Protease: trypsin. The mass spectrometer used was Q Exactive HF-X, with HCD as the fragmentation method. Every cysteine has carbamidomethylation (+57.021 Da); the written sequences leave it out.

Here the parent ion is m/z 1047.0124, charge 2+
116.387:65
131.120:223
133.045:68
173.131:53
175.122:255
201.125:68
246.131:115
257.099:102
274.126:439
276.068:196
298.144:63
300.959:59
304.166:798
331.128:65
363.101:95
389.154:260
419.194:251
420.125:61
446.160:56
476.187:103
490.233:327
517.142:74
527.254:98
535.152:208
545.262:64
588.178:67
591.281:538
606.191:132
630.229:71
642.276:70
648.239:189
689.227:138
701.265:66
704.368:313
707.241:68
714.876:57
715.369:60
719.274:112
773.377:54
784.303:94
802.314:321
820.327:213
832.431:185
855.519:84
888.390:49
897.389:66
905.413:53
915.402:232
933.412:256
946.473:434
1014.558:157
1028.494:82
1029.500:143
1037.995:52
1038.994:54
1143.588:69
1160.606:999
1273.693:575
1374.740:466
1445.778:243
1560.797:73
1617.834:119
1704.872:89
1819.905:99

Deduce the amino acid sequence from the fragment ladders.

Taking the precursor at m/z 1047.0124 with its charge of 2+, we get a neutral mass of 2092.010 Da.

The y series is read from the C-terminus and starts from water plus a proton (19.018):
y1 175.122: +156.104 = R
y2 304.166: +129.044 = E
y3 419.194: +115.028 = D
y4 490.233: +71.039 = A
y5 591.281: +101.048 = T
y6 704.368: +113.087 = L/I
y7 832.431: +128.063 = Q
y8 946.473: +114.042 = N
y10 1160.606: +214.133 = perhaps L/I + T (order unknown)
y11 1273.693: +113.087 = L/I
y12 1374.740: +101.047 = T
y13 1445.778: +71.038 = A
y14 1560.797: +115.019 = D
y15 1617.834: +57.037 = G
y16 1704.872: +87.038 = S
y17 1819.905: +115.033 = D
Gap from the last y ion to MH+: 273.11 = perhaps C(+57.02) + L/I, or S + W (order unknown)

Series: b; read from: N-terminus; start: a proton (1.007):
b2 274.126: +273.119 = perhaps C(+57.02) + L/I, or S + W (order unknown)
b3 389.154: +115.028 = D
b4 476.187: +87.033 = S
b6 648.239: +172.052 = perhaps D + G (order unknown)
b7 719.274: +71.035 = A
b8 820.327: +101.053 = T
b9 933.412: +113.085 = L/I

These steps get as far as [273.119]DSGDATL[214.133]NQLTADER, leaving the gaps open. Any L could be I.

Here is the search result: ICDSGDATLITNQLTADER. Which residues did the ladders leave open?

The gap of 273.119 is IC(cam), calculated 273.115.
The gap of 214.133 is IT, calculated 214.132.
Calculated mass 2091.974 Da; observed 2092.010 Da.

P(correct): 0.99
Peak assignments: 175.122 (y1), 304.166 (y2), 419.194 (y3), 490.233 (y4), 591.281 (y5), 704.368 (y6), 832.431 (y7), 946.473 (y8), 1160.606 (y10), 1273.693 (y11), 1374.740 (y12), 1445.778 (y13), 1560.797 (y14), 1617.834 (y15), 1704.872 (y16), 1819.905 (y17), 274.126 (b2), 389.154 (b3), 476.187 (b4), 648.239 (b6), 719.274 (b7), 820.327 (b8), 933.412 (b9), 1143.588 (y10-17), 714.876 (y13-17^2), 630.229 (b6-18), 701.265 (b7-18), 802.314 (b8-18), 915.402 (b9-18), 1028.494 (b10-18), 246.131 (a2), 905.413 (a9), 1037.995 (prec-18^2), 276.068 (internal CD), 331.128 (internal SGDA), 363.101 (internal CDS), 420.125 (internal CDSG), 133.045 (imm. C(cam))